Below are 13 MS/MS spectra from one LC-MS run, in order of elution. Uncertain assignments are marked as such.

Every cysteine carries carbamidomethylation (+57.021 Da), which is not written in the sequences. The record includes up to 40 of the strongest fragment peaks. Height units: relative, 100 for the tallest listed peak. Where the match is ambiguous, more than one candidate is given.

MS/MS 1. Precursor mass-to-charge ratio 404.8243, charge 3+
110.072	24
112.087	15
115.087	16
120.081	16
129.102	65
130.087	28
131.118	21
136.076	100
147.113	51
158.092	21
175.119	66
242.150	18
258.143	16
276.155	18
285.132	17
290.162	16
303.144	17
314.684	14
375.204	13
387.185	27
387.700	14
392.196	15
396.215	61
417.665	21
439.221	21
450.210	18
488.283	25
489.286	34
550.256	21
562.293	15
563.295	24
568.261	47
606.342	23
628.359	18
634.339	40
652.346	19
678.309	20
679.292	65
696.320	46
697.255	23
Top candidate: ACFHCETCK
Confidence in the match: 0.90
Alternative assignments: none found
Modified residues: only the fixed ones; Precursor mass error: -0.9 ppm; Bonds covered: 3 of 8; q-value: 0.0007; Protein: LIM and SH3 domain protein 1 (Lasp1, Q61792); Residues the ladder does not order: A1-F3, C5-C8
Assigned peaks: immonium H (110.072), immonium F (120.081), y1-H2O (129.102), y1-NH3 (130.087), y1 (147.113), y6++ (417.665), y5 (697.255)

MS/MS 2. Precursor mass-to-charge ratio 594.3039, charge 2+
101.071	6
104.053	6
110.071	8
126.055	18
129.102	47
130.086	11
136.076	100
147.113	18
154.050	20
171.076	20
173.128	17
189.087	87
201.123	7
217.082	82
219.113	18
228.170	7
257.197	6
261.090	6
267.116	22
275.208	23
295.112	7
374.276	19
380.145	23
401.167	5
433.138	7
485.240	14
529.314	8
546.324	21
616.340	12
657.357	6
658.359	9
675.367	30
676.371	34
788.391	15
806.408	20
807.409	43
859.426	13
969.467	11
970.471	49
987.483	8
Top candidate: TVQAGDSPSAVR
Confidence in the match: 0.90
Alternative assignments: none found
Modified residues: none; Precursor mass error: -0.8 ppm; Bonds covered: 5 of 11; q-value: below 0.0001; Protein: Cadherin-related family member 5 (Cdhr5, Q8VHF2); Residues the ladder does not order: T1-V2, G5-D6, P8-R12
Assigned peaks: immonium Q (101.071), a2 (173.128), b2 (201.123), y10-H2O++ (485.240), y5 (529.314), y6 (616.340), y8 (788.391), y9 (859.426), y10-H2O (969.467), y10 (987.483)
Likely also present: SEYMEGDVKK [z=2] - y1 (147.113), b2 (217.082), y2 (275.208), y3 (374.276), b3 (380.145), y5 (546.324), y6 (675.367), y7 (806.408)

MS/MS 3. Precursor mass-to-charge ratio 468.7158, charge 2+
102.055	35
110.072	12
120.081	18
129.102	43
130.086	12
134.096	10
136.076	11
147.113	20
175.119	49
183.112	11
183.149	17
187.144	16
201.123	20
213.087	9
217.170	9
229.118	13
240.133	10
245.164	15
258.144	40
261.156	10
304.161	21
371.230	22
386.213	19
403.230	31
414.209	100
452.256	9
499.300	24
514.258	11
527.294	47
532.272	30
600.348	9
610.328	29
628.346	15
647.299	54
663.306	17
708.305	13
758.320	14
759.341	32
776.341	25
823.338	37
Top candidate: IDM[+15.9949]NWNK
Confidence in the match: 0.90
Alternative assignments: none found
Modified residues: oxidation on M3; Precursor mass error: -0.1 ppm; Bonds covered: 4 of 6; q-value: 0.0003; Protein: Sucrase-isomaltase, intestinal (Mgam, A0A571BF69); Residues the ladder does not order: M3-W5
Assigned peaks: y1-H2O (129.102), y1-NH3 (130.086), y1 (147.113), a2 (201.123), b2 (229.118), y2 (261.156), y5 (708.305), y6-CH4SO (759.341), y6 (823.338)

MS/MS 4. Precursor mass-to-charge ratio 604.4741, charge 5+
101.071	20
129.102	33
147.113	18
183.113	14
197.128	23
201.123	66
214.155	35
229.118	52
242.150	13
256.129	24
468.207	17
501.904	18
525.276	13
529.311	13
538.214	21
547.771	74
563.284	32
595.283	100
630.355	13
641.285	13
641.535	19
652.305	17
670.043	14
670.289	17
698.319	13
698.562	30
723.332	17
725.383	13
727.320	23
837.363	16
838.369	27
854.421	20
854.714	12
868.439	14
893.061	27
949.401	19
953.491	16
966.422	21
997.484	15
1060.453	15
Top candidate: IDLDAEDKEENGADDRTEEDQTEKPR
Confidence in the match: 0.60
Alternative assignments: none found
Assigned peaks: immonium Q (101.071), a2 (201.123), b2 (229.118), y12+++ (501.904), y4 (529.311), y5 (630.355), y22+++ (854.714), y23+++ (893.061)

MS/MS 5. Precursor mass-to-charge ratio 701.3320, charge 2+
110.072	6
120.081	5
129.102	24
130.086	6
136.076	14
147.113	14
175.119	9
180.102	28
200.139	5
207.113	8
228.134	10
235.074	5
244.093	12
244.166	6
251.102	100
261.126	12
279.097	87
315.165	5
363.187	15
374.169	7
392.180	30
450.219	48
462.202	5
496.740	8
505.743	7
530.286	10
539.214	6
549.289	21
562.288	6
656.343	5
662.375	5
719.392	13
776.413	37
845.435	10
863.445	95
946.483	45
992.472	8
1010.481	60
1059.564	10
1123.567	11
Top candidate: DYIM[+15.9949]SGGLVSSEK
Confidence in the match: 0.99
Alternative assignments: none found
Modified residues: oxidation on M4; Precursor mass error: +0.1 ppm; Bonds covered: 10 of 12; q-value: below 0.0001; Protein: 2-acylglycerol O-acyltransferase 2 (Mogat2, Q80W94); Residues the ladder does not order: D1-Y2, S11-E12
Assigned peaks: y1-H2O (129.102), y1-NH3 (130.086), immonium Y (136.076), y1 (147.113), int(GGL) (228.134), int(M[+15.9949]S) (235.074), a2 (251.102), int(IM[+15.9949]) (261.126), b2 (279.097), int(SGGL) (315.165), y3 (363.187), b3-H2O (374.169), b3 (392.180), y4 (450.219), y10-H2O++ (496.740), y10++ (505.743), y11-CH4SO++ (530.286), b4 (539.214), y5 (549.289), y11++ (562.288), y6 (662.375), y7 (719.392), y8 (776.413), y9-H2O (845.435), y9 (863.445), y10-CH4SO (946.483), y10-H2O (992.472), y10 (1010.481), y11-CH4SO (1059.564), y11 (1123.567)

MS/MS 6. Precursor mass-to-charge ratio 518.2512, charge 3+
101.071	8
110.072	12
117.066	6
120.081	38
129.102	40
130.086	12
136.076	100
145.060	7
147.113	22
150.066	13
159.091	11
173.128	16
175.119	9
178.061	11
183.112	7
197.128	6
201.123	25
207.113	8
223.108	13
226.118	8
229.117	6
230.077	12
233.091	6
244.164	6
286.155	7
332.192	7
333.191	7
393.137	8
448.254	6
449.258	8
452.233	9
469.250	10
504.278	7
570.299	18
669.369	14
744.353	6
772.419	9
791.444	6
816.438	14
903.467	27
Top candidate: GSYNDLSFVTHANK
Confidence in the match: 0.99
Alternative assignments: none found
Modified residues: none; Precursor mass error: +0.0 ppm; Bonds covered: 8 of 13; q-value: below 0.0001; Protein: Phosphatidylserine decarboxylase proenzyme, mitochondrial (Pisd, Q8BSF4); Residues the ladder does not order: G1-S2, Y3-L6, A12-N13
Assigned peaks: immonium H (110.072), a2 (117.066), immonium F (120.081), y1-H2O (129.102), y1-NH3 (130.086), immonium Y (136.076), b2 (145.060), y1 (147.113), int(LS-CO) (173.128), int(LS-H2O) (183.112), int(LS) (201.123), int(DL) (229.117), int(ND) (230.077), y3 (332.192), int(YND) (393.137), y8++ (452.233), y4 (469.250), y5 (570.299), y6 (669.369), y7 (816.438), y8 (903.467)

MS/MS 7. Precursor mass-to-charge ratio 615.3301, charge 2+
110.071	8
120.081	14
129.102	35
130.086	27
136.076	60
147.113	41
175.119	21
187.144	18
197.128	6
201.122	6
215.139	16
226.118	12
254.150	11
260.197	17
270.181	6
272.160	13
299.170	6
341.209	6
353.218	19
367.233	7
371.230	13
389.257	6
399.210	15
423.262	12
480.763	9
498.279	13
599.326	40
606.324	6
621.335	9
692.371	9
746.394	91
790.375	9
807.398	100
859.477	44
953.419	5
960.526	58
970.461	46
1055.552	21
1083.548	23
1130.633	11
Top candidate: RTYSLADYLK
Confidence in the match: 0.99
Alternative assignments: none found
Modified residues: none; Precursor mass error: +0.4 ppm; Bonds covered: 5 of 9; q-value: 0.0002; Protein: Dipeptidyl peptidase 4 (Dpp4, P28843); Residues the ladder does not order: R1-L5
Assigned peaks: y1-H2O (129.102), y1-NH3 (130.086), immonium Y (136.076), y1 (147.113), int(SL) (201.122), int(SLA-H2O) (254.150), y2 (260.197), int(SLA) (272.160), y3 (423.262), prec-H2O++ (606.324), b5 (621.335), b6 (692.371), b7-NH3 (790.375), b7 (807.398), b8 (970.461), a9 (1055.552), b9 (1083.548)
Likely also present: VGITLFTVSHR [z=2] - y1 (175.119), b3 (270.181), b4 (371.230), y3 (399.210), y4 (498.279), y5 (599.326), y6 (746.394), y7 (859.477), y8 (960.526), y10 (1130.633)

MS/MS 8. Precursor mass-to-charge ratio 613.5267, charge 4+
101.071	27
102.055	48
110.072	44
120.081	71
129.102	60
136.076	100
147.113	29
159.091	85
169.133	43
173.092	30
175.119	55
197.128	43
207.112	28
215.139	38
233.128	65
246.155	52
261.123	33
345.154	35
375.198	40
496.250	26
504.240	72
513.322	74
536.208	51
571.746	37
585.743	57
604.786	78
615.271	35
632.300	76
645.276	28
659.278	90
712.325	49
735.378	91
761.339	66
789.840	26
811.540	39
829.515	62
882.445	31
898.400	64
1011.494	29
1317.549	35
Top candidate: ITDCFHCHVFPYLEQEEAR
Confidence in the match: 0.99
Alternative assignments: none found
Modified residues: only the fixed ones; Precursor mass error: -0.3 ppm; Bonds covered: 10 of 18; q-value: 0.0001; Protein: V-type proton ATPase subunit a (Tcirg1, Q91W06); Residues the ladder does not order: I1-T2, D3-H8, P11-L13
Assigned peaks: immonium Q (101.071), immonium E (102.055), immonium H (110.072), immonium F (120.081), immonium Y (136.076), y1 (175.119), b2-H2O (197.128), b2 (215.139), int(PY-CO) (233.128), y2 (246.155), int(PY) (261.123), y3 (375.198), y4 (504.240), b8++ (536.208), b9++ (585.743), y5-NH3 (615.271), y5 (632.300), b10++ (659.278), y6 (761.339), b10 (1317.549)

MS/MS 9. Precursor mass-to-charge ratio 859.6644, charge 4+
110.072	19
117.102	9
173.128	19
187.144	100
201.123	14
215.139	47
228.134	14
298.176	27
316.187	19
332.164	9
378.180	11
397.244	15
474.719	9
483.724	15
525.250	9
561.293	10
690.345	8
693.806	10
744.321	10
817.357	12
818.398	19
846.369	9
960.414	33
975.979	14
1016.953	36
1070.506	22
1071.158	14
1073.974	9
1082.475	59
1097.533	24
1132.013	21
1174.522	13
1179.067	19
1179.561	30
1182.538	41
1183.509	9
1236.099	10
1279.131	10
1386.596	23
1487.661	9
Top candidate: VQHYDVHSLYGWSQTRPTYEAVQEVTGER
Confidence in the match: 0.90
Alternative assignments: none found
Modified residues: none; Precursor mass error: +0.1 ppm; Bonds covered: 9 of 28; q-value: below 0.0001; Protein: Sucrase-isomaltase, intestinal (Mgam, A0A571BF69); Residues the ladder does not order: V1-Q2, H3-H7, G11-W12, S13-V22, V25-R29
Assigned peaks: immonium H (110.072), b2 (228.134), b8-H2O++ (474.719), b8++ (483.724), y5 (561.293), y6 (690.345), y7 (818.398), y17++ (975.979), y19++ (1097.533), y20++ (1179.067), y20++ isotope (1179.561), y22++ (1279.131)

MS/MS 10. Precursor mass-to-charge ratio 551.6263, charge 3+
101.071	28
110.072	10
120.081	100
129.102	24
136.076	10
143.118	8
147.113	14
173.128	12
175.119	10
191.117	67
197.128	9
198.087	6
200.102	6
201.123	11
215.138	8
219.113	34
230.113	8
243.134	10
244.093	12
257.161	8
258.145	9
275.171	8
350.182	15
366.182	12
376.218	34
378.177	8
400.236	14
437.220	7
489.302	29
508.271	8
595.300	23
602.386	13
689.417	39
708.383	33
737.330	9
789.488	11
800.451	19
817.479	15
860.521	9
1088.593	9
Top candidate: AFFAQDGVQSLLTQK
Confidence in the match: 0.99
Alternative assignments: none found
Modified residues: none; Precursor mass error: +0.1 ppm; Bonds covered: 12 of 14; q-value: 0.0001; Protein: Transient receptor potential cation channel subfamily M member 4 (Trpm4, Q7TN37); Residues the ladder does not order: A1-F2, D6-G7
Assigned peaks: immonium Q (101.071), immonium F (120.081), y1-H2O (129.102), y1 (147.113), int(SL-CO) (173.128), a2 (191.117), int(LT-H2O) (197.128), int(AQ) (200.102), int(SL) (201.123), int(LT) (215.138), b2 (219.113), int(TQ) (230.113), int(QD) (244.093), y2-H2O (257.161), y2-NH3 (258.145), y2 (275.171), b3 (366.182), y3 (376.218), y7-H2O++ (400.236), b4 (437.220), y4 (489.302), y5 (602.386), y6 (689.417), b7 (737.330), y7-NH3 (800.451), y7 (817.479), y10 (1088.593)

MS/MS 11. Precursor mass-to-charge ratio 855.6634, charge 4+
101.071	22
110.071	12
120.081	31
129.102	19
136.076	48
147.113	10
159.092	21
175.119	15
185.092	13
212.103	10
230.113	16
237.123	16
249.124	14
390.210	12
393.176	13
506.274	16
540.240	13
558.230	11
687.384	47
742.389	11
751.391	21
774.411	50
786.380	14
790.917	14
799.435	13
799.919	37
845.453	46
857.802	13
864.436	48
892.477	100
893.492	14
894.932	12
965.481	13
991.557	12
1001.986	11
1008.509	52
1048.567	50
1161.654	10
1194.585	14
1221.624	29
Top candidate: DSGNHWFSTTLGSTTTQPPPITQTPNFPSFR
Confidence in the match: 0.60
Alternative assignments: none found
Assigned peaks: immonium Q (101.071), immonium H (110.071), immonium F (120.081), immonium W (159.092), y1 (175.119), y4 (506.274), b10-H2O++ (558.230), y13-H2O++ (742.389), y13++ (751.391), y14-H2O++ (790.917), y14++ (799.919), y7 (864.436), y8 (965.481), y10 (1194.585)

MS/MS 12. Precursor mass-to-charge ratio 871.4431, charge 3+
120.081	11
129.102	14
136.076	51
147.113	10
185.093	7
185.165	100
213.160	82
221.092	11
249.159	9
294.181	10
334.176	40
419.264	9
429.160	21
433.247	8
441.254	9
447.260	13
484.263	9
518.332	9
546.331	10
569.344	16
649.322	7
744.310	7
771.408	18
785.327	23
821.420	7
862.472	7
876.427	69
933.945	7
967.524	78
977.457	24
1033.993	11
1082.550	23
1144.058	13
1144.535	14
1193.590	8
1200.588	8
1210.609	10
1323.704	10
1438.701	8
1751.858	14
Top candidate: LVLGYLSDPSEDLQDPVSDKFFK
Confidence in the match: 0.99
Alternative assignments: none found
Modified residues: none; Precursor mass error: +0.7 ppm; Bonds covered: 16 of 22; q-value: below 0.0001; Protein: Phospholipase D1 (Pld1, Q9Z280); Residues the ladder does not order: L1-V2, G4-Y5, P9-E11, P16-V17, S18-D19
Assigned peaks: immonium F (120.081), y1-H2O (129.102), immonium Y (136.076), y1 (147.113), int(PS) (185.093), a2 (185.165), b2 (213.160), int(GY) (221.092), y2 (294.181), y5-NH3++ (334.176), int(DPSE) (429.160), int(VLGY) (433.247), y3 (441.254), int(LGYL) (447.260), y8++ (484.263), a5 (518.332), b5 (546.331), y4 (569.344), y6 (771.408), y15++ (876.427), y16++ (933.945), y8 (967.524), y17++ (977.457), y18++ (1033.993), y9 (1082.550), y20++ (1144.058), y10-NH3 (1193.590), y21++ (1200.588), y10 (1210.609), y11 (1323.704), y12 (1438.701), y15 (1751.858)

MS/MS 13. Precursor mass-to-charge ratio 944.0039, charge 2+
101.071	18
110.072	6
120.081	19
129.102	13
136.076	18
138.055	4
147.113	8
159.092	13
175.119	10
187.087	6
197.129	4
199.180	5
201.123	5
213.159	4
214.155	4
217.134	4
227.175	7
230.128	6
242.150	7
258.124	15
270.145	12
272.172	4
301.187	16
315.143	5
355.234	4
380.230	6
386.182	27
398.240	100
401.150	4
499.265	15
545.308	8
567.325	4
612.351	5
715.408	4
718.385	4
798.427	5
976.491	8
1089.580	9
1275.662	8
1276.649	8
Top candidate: AWQLLWLCTGLFPPGK
Confidence in the match: 0.99
Alternative assignments: none found
Modified residues: only the fixed ones; Precursor mass error: +1.0 ppm; Bonds covered: 11 of 15; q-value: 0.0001; Protein: Unconventional myosin-VIIb (Myo7b, Q99MZ6); Residues the ladder does not order: A1-W2, C8-T9, G10-L11, P14-G15
Assigned peaks: immonium Q (101.071), immonium F (120.081), y1-H2O (129.102), y1 (147.113), immonium W (159.092), int(LL-CO) (199.180), int(QL-CO) (214.155), int(LL) (227.175), a2 (230.128), int(QL) (242.150), b2 (258.124), y3 (301.187), int(WQ) (315.143), int(QLL) (355.234), y4-H2O (380.230), b3 (386.182), y4 (398.240), b4 (499.265), y5 (545.308), b5 (612.351), y7 (715.408), b6 (798.427), y9 (976.491), y10 (1089.580), y11 (1275.662)

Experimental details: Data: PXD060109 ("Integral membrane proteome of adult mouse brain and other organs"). Source species: Mus musculus. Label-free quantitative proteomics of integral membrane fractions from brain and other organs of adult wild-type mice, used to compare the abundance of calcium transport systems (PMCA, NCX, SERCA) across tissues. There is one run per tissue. Sample details: genotype: wild type; material: intestine; extract: integral membrane fraction (carbonate-extracted); time: adult. Protease for the digest: trypsin.